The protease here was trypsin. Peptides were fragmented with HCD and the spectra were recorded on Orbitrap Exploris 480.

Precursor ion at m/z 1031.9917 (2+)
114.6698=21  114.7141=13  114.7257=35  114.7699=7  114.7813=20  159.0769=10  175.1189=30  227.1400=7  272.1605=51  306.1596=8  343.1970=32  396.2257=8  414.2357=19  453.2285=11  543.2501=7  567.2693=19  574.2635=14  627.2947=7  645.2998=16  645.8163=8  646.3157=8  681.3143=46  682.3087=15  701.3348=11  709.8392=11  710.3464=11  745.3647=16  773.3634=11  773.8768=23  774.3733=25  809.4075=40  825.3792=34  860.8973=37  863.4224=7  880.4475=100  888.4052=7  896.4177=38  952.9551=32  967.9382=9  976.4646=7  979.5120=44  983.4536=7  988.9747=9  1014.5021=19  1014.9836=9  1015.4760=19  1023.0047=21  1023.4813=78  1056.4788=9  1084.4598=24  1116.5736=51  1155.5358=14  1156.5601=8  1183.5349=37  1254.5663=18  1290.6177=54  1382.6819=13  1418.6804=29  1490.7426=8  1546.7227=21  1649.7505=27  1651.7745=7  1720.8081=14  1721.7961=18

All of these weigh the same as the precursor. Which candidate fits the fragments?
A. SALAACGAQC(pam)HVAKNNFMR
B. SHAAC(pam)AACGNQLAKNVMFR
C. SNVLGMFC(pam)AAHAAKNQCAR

Best fit: A
Ion types: b and y; matched: 33 for A, 2 for B and 4 for C.

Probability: 0.90
Annotated peaks: b2 (159.08), y1 (175.12), b3 (272.16), y2 (306.16), b4 (343.20), b5-H2O (396.23), b5 (414.24), y3 (453.23), y4 (567.27), b7 (574.26), b8-H2O (627.29), b8 (645.30), y10 2+ (645.82), y10 2+ isotope (646.32), y5 (681.31), y11-NH3 2+ (701.33), y11 2+ (709.84), y11 2+ isotope (710.35), y12 2+ (745.36), b9 (773.36), y13 2+ (773.88), y13 2+ isotope (774.37), y6 (809.41), y14 2+ (825.38), y15 2+ (860.90), y7-NH3 (863.42), y7 (880.45), y16 2+ (896.42), y17 2+ (952.96), y8 (979.51), parent-NH3 2+ (1023.48), a11 (1056.48), b11 (1084.46), y9 (1116.57), a12 (1155.54), b12 (1183.53), b13 (1254.57), y10 (1290.62), b14 (1382.68), y11 (1418.68), y13 (1546.72), y14 (1649.75), y15 (1720.81)